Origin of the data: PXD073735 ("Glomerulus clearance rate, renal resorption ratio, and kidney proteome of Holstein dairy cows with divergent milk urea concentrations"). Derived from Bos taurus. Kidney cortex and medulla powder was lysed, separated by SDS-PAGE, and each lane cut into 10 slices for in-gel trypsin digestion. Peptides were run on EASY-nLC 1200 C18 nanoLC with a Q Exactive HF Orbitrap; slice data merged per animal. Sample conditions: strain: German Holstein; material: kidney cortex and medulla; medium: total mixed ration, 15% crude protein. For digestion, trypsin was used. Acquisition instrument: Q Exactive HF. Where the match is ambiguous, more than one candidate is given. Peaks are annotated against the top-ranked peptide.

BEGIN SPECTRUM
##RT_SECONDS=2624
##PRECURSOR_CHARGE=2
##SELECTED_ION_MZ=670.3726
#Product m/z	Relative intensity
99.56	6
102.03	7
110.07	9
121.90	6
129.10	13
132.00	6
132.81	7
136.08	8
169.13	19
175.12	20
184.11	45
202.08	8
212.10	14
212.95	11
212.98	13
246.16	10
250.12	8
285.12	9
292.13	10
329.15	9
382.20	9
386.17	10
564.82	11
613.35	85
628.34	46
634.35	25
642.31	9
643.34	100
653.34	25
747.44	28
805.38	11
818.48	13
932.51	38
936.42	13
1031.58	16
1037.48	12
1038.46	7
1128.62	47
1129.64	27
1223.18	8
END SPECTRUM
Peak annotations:
m/z 613.35: y12^2
m/z 184.11: a2
m/z 932.51: y9
m/z 747.44: y7
m/z 634.35: y6
m/z 175.12: y1
m/z 1031.58: y10
m/z 212.10: b2
m/z 818.48: y8
m/z 564.82: y11^2
m/z 292.13: b3-NH3
m/z 246.16: y2
m/z 382.20: int(PVNA)
Sequences that fit:
#1 NPPVNAISTTVAR [confident]
Formula: C57H98N18O19
Calculated mass: 1338.7256 Da
Precursor error: +3.8 ppm
Cleavages seen: 9 of 12
Protein: Peroxisomal bifunctional enzyme (EHHADH, A0AAA9SND8)
Organism: Bos taurus
Observed mass: 1338.731 Da
Residues the ladder does not order: S8-V11